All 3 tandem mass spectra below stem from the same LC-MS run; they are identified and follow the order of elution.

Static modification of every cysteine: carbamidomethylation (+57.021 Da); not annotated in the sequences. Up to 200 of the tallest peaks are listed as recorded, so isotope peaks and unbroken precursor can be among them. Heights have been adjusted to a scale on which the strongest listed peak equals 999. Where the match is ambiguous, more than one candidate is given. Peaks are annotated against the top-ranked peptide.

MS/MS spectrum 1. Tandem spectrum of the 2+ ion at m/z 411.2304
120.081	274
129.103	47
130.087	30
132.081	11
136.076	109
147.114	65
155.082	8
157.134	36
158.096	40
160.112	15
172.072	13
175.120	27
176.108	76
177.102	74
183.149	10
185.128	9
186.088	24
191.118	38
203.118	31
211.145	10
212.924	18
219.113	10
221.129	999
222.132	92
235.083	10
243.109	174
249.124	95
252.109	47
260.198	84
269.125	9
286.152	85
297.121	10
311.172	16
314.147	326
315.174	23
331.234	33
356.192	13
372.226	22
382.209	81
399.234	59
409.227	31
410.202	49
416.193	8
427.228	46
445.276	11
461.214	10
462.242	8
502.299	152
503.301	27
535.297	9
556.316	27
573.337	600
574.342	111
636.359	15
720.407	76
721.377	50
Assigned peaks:
| m/z | ion |
|---|---|
| 147.114 | y1 |
| 260.198 | y2 |
| 331.234 | y3 |
| 445.276 | y4 |
| 502.299 | y5 |
| 573.337 | y6 |
| 720.407 | y7 |
| 249.124 | b2 |
| 129.103 | y1-18 |
| 130.087 | y1-17 |
| 221.129 | a2 |
| 157.134 | int. AI-28 |
| 172.072 | int. GN |
| 185.128 | int. AI |
| 186.088 | int. NA |
| 191.118 | int. FA-28 |
| 219.113 | int. FA |
| 243.109 | int. AGN |
| 314.147 | int. AGNA |
| 356.192 | int. GNAI |
| 120.081 | F immonium |
| 222.132 | a2 13C |
| 503.301 | y5 13C |
| 574.342 | y6 13C |
Putative peptide: TFAGNAIK (near certain, 99%)
Modifications: none
Theoretical neutral mass: 820.4443 Da
Organism: Brucella abortus

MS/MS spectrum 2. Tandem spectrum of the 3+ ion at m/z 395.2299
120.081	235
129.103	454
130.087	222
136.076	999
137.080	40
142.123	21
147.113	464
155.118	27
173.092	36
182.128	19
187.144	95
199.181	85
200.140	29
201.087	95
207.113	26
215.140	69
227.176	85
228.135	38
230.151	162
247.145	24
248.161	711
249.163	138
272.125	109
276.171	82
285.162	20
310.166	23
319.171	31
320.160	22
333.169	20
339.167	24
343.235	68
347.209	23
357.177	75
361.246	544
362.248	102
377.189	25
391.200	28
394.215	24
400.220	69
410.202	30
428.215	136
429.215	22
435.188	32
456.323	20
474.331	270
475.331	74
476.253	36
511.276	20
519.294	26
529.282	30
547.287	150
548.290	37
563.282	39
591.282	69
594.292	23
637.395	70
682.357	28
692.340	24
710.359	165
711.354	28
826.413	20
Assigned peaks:
| m/z | ion |
|---|---|
| 147.113 | y1 |
| 248.161 | y2 |
| 361.246 | y3 |
| 474.331 | y4 |
| 637.395 | y5 |
| 276.171 | b2 |
| 347.209 | b3 |
| 476.253 | b4 |
| 547.287 | b5 |
| 710.359 | b6 |
| 519.294 | b9^2+ |
| 129.103 | y1-18 |
| 130.087 | y1-17 |
| 230.151 | y2-18 |
| 343.235 | y3-18 |
| 456.323 | y4-18 |
| 529.282 | b5-18 |
| 692.340 | b6-18 |
| 682.357 | a6 |
| 173.092 | int. AE-28 |
| 187.144 | int. LT-28 |
| 199.181 | int. IL-28 |
| 200.140 | int. KA |
| 201.087 | int. AE |
| 215.140 | int. LT |
| 227.176 | int. IL |
| 272.125 | int. AEA |
| 400.220 | int. KAEA |
| 435.188 | int. AEAY |
| 120.081 | F immonium |
| 136.076 | Y immonium |
| 137.080 | Y immonium 13C |
| 249.163 | y2 13C |
| 362.248 | y3 13C |
| 475.331 | y4 13C |
| 548.290 | b5 13C |
Putative peptide: FKAEAYILTK (near certain, 99%)
Modifications: none
Theoretical neutral mass: 1182.6649 Da
Organism: Brucella abortus

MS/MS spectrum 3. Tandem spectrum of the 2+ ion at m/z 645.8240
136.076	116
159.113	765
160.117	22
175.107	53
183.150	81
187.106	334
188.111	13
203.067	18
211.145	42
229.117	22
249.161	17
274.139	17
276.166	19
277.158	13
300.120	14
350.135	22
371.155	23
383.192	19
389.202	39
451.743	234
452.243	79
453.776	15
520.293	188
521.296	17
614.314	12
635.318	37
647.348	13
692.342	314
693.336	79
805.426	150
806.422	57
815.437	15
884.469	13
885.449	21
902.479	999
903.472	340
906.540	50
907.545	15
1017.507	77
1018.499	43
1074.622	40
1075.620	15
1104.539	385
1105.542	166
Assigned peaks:
| m/z | ion |
|---|---|
| 276.166 | y2 |
| 520.293 | y4 |
| 635.318 | y5 |
| 692.342 | y6 |
| 805.426 | y7 |
| 902.479 | y8 |
| 451.743 | y8^2+ |
| 1017.507 | y9 |
| 1104.539 | y10 |
| 187.106 | b2 |
| 274.139 | b3 |
| 884.469 | y8-18 |
| 885.449 | y8-17 |
| 371.155 | b4-18 |
| 159.113 | a2 |
| 183.150 | int. PL-28 |
| 203.067 | int. SD |
| 211.145 | int. PL |
| 300.120 | int. SDP |
| 383.192 | int. DPLG |
| 160.117 | a2 13C |
| 188.111 | b2 13C |
| 452.243 | y8^2+ 13C |
| 521.296 | y4 13C |
| 806.422 | y7 13C |
| 1105.542 | y10 13C |
Putative peptide: SVSDPLGDMLTR (near certain, 99%)
Modifications: none
Theoretical neutral mass: 1289.6286 Da
Organism: Brucella abortus

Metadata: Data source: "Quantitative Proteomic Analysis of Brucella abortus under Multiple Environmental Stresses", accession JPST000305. The sample under study is from Brucella abortus. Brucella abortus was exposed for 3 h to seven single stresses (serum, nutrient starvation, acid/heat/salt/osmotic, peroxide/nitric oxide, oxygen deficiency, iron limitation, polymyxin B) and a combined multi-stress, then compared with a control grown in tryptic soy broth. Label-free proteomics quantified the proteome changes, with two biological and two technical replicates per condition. Sample conditions: strain: 104-M; material: cells. Cleaved with trypsin. The peptides were measured on Q Exactive.